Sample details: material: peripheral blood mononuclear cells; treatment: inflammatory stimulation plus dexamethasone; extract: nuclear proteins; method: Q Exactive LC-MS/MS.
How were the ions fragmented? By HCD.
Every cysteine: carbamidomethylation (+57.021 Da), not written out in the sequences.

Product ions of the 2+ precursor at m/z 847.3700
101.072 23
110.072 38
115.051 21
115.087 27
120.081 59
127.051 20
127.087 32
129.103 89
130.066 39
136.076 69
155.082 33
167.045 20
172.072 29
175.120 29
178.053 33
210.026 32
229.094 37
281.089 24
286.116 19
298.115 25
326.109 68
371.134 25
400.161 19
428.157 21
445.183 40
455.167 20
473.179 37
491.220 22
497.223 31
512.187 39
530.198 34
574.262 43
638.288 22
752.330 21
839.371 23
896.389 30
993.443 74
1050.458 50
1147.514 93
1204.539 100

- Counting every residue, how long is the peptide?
  The peptide has 19 residues.

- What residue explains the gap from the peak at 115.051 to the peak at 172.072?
  Peak-to-peak difference 57.021; matches glycine (G), residue mass 57.021.

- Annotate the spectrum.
  y(5) (491.220), y(6) (638.288), y(7) (752.330), y(8) (839.371), y(9) (896.389), y(10) (993.443), y(10)²⁺ (497.223), y(11) (1050.458), y(12) (1147.514), y(12)²⁺ (574.262), y(13) (1204.539), b(2) (115.051), b(3) (172.072), b(4) (229.094), b(5)-NH3 (326.109), b(6)-NH3 (473.179), b(7)-NH3 (530.198), int GP-CO (127.087), int GP (155.082), int GGGN (286.116), imm(F) (120.081)

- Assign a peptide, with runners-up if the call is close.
  GGGGNFGPGPGSNFRGGSD (very high)

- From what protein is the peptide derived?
  Heterogeneous nuclear ribonucleoproteins A2/B1 (HNRNPA2B1, P22626), residues 214 to 232.

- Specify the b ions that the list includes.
  b2, b3 and b4.

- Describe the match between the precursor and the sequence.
  The theoretical value, m/z 847.3693, yields a relative error of +0.8 ppm.

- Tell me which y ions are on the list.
  y5, y6, y7, y8, y9, y10, y11, y12 and y13.